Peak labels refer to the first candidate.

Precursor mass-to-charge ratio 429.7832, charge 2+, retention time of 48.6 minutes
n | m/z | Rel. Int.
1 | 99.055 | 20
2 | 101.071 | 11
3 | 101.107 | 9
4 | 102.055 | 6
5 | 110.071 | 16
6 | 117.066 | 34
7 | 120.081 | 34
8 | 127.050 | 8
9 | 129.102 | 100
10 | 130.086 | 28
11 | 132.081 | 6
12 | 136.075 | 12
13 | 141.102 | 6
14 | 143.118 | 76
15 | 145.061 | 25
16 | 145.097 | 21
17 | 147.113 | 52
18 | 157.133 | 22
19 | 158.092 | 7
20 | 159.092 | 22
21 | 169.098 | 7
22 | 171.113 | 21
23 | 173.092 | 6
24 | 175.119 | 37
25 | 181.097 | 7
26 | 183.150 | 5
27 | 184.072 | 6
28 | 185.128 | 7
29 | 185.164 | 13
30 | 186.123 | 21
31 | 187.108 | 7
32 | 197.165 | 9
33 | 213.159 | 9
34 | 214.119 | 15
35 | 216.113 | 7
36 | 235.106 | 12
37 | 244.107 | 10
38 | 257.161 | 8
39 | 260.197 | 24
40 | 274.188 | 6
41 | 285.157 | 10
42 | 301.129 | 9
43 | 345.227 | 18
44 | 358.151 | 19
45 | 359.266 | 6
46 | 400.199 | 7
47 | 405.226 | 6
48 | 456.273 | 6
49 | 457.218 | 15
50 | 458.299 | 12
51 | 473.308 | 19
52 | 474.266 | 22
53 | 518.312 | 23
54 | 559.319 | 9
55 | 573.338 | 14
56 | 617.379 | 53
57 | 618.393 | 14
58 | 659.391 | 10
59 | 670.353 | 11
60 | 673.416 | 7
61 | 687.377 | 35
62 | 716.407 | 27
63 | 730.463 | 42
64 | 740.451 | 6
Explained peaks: 101.107 a(1), 158.092 y(1)-NH3, 175.119 y(1), 257.161 y(2)-NH3, 274.188 y(2), 405.226 y(3), 518.312 y(4), 617.379 y(5), 730.463 y(6)
Possible sequences: {"KLVLMVR": 0.99}
Calculated monoisotopic mass: 857.5521 Da
Explained intensity: 17%
Bond coverage: 6 of 6
Protein: Flavin prenyltransferase UbiX (ubiX, Q1LIE9)
Observed mass: 857.552 Da
Residues whose order the peaks leave open: none

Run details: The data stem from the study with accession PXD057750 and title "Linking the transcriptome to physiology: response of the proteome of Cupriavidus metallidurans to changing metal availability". Source species: Cupriavidus metallidurans CH34. Cupriavidus metallidurans CH34 and its plasmid-free derivative AE104 were challenged with a toxic metal mix or starved of metals with EDTA and compared with untreated controls. Label-free bottom-up proteomics measured the proteome changes after 3 hours (1.5 cell duplications), in soluble and membrane fractions. Recorded for this sample: medium: Tris-buffered mineral salt medium with sodium gluconate. The peptides come from proteins digested with trypsin. Mass spectrometer Orbitrap Exploris 480, fragmentation HCD.